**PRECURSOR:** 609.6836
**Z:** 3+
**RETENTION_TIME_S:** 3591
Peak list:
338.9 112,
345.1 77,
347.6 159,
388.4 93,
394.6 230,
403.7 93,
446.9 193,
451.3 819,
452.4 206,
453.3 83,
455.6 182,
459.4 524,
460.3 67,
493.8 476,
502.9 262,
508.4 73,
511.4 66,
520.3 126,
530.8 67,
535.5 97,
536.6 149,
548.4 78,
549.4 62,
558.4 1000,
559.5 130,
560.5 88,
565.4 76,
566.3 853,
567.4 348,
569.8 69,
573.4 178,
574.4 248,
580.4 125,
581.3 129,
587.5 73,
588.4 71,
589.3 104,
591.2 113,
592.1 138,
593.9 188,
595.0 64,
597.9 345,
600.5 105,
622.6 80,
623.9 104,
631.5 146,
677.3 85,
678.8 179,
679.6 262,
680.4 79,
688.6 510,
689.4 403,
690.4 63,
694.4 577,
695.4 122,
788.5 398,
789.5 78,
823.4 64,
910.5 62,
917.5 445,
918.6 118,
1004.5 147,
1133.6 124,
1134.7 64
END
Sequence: (+304.21)-ALSIVESEQDK(+304.21), probability 0.99
Theoretical neutral mass: 1826.0282 Da | Bond coverage: 7 of 10 | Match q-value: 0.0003 | Protein match: Superkiller complex protein 3 (SKIC3, Q6PGP7) | Residues: 1077-1087 | Protein's organism: Homo sapiens | Order not shown by the fragments: A1-I4
Peak assignments: b3-H2O+ or b8-H2O++ at 558.4, y2+ at 566.3, y1+ at 451.3, y3+ at 694.4, b6++ at 459.4, b10++ at 688.6, b7-H2O++ at 493.8, b6+ at 917.5, b5+ at 788.5, b7++ at 502.9, b5++ at 394.6, y1+ isotope at 452.4, y5-H2O++ at 446.9, y5++ at 455.6, b7+ at 1004.5, b9++ at 631.5, y6++ at 520.3, b8+ at 1133.6, y3+ isotope at 695.4, b6+ isotope at 918.6, y3-NH3+ at 677.3, b5+ isotope at 789.5, y7++ at 569.8, y6-H2O++ at 511.4, y4+ at 823.4, b8+ isotope at 1134.7, y5+ at 910.5

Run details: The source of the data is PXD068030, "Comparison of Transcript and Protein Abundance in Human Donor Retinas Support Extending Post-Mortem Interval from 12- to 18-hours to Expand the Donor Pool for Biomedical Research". The biological source of the sample is Homo sapiens. Proteolysis was carried out with trypsin. These are CID spectra acquired on Orbitrap Eclipse. MS2 resolution: low (0.5 m/z tolerance).